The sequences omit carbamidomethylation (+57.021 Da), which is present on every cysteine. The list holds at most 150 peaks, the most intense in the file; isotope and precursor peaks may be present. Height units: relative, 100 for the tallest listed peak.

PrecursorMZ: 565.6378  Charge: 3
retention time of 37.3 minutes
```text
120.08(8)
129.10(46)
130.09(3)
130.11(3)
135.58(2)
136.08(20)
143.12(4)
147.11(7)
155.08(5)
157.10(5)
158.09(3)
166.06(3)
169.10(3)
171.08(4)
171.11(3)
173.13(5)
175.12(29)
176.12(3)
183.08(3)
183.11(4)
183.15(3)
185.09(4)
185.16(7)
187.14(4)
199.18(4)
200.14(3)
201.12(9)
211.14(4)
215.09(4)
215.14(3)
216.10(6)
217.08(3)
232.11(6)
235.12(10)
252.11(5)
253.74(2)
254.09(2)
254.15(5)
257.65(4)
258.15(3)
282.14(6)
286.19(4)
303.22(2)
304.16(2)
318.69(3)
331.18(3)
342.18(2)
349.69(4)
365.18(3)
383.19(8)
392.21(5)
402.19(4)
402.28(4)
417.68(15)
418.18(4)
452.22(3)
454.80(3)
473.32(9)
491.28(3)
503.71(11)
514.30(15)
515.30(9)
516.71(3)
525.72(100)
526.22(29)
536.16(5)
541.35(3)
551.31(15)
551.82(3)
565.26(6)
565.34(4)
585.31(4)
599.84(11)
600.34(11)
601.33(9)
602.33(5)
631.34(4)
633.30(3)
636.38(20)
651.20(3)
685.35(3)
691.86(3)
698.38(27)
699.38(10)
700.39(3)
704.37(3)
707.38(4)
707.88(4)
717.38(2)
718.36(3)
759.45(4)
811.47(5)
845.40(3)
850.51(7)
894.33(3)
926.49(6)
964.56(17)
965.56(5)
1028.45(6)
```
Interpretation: (pyro)-QAVTNPHNTLYAVKR
Confidence in the match: near certain
Mods: cyclisation to pyroglutamate on the N-terminus
Theoretical neutral mass: 1693.8900 Da
Precursor error: +0.9 ppm
Intensity explained: 32%
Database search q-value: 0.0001
Precursor neutral mass: 1693.892 Da
Matched peaks:
* 175.12 = y1
* 698.38 = y12-H2O^2+
* 636.38 = y5
* 136.08 = imm Y
* 964.56 = y8
* 551.31 = y9^2+
* 599.84 = y10^2+
* 600.34 = y10^2+ 13C
* 473.32 = y4
* 383.19 = b4
* 850.51 = y7
* 282.14 = b3
* 965.56 = y8 13C
* 155.08 = a2
* 254.15 = a3
* 707.38 = y12^2+
* 707.88 = y12^2+ 13C
* 402.28 = y3
* 286.19 = y2-NH3
* 365.18 = b4-H2O
* 551.82 = y9^2+ 13C
* 183.08 = b2
* 318.69 = y5^2+
* 176.12 = y1 13C
* 158.09 = y1-NH3
* 303.22 = y2

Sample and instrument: Digested with trypsin. Instrument used: Q Exactive. Fragmentation used: HCD.